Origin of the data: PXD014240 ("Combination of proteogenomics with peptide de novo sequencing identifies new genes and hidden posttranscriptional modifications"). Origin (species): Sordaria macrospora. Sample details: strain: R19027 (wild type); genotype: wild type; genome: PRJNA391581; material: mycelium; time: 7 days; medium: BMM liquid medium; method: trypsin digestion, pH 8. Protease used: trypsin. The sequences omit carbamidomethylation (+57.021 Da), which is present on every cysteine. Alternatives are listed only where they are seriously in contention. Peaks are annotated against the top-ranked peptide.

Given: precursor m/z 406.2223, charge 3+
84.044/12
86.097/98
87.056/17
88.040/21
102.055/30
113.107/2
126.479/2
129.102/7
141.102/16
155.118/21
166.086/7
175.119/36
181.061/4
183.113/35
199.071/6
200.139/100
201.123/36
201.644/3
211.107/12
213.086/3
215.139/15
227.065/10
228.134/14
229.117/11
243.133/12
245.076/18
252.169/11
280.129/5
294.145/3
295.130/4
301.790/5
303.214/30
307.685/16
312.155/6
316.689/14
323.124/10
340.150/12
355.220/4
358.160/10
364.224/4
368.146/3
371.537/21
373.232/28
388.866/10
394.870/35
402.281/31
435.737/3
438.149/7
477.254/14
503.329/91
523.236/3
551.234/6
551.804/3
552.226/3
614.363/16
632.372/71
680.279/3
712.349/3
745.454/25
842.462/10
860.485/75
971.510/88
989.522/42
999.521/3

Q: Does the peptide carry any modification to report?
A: None to report.

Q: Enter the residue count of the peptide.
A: 10 residues.

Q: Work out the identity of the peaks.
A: 175.12 -> y1 +R, 303.21 -> y2 +K, 402.28 -> y3 +V, 201.64 -> y3²⁺, 503.33 -> y4 +T, 252.17 -> y4²⁺, 632.37 -> y5 +E, 316.69 -> y5²⁺, 745.45 -> y6 +L, 373.23 -> y6²⁺, 860.49 -> y7 +D, 989.52 -> y8 +E, 551.80 -> y9²⁺ +L, 228.13 -> b2 +NL, 614.36 -> y5-H2O, 307.69 -> y5-H2O²⁺, 364.22 -> y6-H2O²⁺, 971.51 -> y8-H2O, 211.11 -> b2-NH3, 340.15 -> b3-NH3, 87.06 -> a1, 200.14 -> a2, 183.11 -> int TV-H2O, 201.12 -> int TV, 215.14 -> int LE-CO, 227.07 -> int ED-H2O, 229.12 -> int DL, 243.13 -> int LE, 245.08 -> int ED, 358.16 -> int LED, 84.04 -> immonium E-H2O, 86.10 -> immonium L/I, 88.04 -> immonium D, 102.06 -> immonium E

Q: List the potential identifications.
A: NLEDLETVKR, probability 99%

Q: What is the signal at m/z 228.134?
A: m/z 228.134 is identified as b2, representing the first 2 residues (NL), charge 1+.

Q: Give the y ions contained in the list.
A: y1, y2, y3, y4, y5, y6, y7, y8 and y9.

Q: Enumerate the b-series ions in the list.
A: b2.

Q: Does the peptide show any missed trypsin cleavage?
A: The sequence shows 1: after K9.